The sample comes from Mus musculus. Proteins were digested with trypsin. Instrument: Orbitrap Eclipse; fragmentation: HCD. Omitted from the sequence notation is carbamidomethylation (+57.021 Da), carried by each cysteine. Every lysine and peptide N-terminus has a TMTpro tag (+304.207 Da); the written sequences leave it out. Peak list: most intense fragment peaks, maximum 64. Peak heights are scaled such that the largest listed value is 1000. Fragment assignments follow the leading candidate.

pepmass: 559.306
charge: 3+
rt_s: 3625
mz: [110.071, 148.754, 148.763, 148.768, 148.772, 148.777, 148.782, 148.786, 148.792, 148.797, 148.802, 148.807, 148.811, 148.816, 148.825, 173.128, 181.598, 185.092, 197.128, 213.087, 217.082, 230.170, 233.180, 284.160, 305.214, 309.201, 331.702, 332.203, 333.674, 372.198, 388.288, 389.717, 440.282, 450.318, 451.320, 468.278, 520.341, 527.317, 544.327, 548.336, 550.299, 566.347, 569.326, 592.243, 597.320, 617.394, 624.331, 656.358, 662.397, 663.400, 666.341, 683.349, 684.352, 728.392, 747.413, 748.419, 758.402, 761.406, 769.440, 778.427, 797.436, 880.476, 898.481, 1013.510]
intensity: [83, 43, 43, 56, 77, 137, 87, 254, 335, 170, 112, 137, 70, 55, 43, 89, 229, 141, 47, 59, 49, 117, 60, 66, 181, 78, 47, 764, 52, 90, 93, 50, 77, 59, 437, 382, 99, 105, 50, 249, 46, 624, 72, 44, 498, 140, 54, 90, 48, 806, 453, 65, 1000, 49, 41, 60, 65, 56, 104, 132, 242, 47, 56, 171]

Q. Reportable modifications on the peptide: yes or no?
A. Yes, record formylation on S8.

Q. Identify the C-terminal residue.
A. Lysine, written K.

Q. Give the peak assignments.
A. 451.320 = y1 +K | 566.347 = y2 +S[+27.9949] | 663.400 = y3 +P | 332.203 = y3^2+ | 778.427 = y4 +D | 389.717 = y4^2+ | 468.278 = b1 +Y | 597.320 = b2 +E | 684.352 = b3 +S | 797.436 = b4 +L | 898.481 = b5 +T | 1013.510 = b6 +D | 548.336 = y2-18 | 761.406 = y4-17 | 666.341 = b3-18 | 880.476 = b5-18 | 440.282 = a1 | 569.326 = a2 | 656.358 = a3 | 769.440 = a4 | 185.092 = internal-DP-28 | 213.087 = internal-DP | 217.082 = internal-ES | 305.214 = whole tag

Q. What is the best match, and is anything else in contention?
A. YESLTDPS[+27.9949]K - fairly confident

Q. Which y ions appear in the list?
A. y1, y2, y3 and y4.

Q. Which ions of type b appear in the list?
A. b1, b2, b3, b4, b5 and b6.